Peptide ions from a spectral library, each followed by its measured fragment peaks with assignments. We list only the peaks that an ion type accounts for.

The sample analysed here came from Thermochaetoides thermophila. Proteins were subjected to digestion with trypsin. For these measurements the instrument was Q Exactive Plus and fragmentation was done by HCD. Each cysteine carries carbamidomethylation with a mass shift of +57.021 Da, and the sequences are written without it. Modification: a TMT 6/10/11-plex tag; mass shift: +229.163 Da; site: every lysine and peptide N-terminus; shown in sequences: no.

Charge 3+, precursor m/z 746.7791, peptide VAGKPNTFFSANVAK
[230.169, 100] (intact tag)
[301.242, 21] (a1)
[329.237, 34] (b1)
[376.274, 54] (y1)
[407.780, 30] (b4(2+))
[447.312, 69] (y2)
[513.328, 18] (b6(2+))
[546.380, 56] (y3)
[563.851, 35] (b7(2+))
[637.385, 49] (b8(2+))
[660.427, 51] (y4)
[710.919, 55] (b9(2+))
[731.461, 35] (y5)
[741.103, 65] (parent-NH3(3+))
[754.437, 41] (b10(2+))
[789.955, 32] (b11(2+))
[814.555, 18] (b4)
[818.491, 59] (y6)
[846.974, 58] (b12(2+))
[896.509, 26] (b13(2+))
[932.026, 18] (b14(2+))
[955.546, 39] (y14(2+))
[965.557, 45] (y7)
[1424.768, 32] (y11)
Estimated confidence: 99%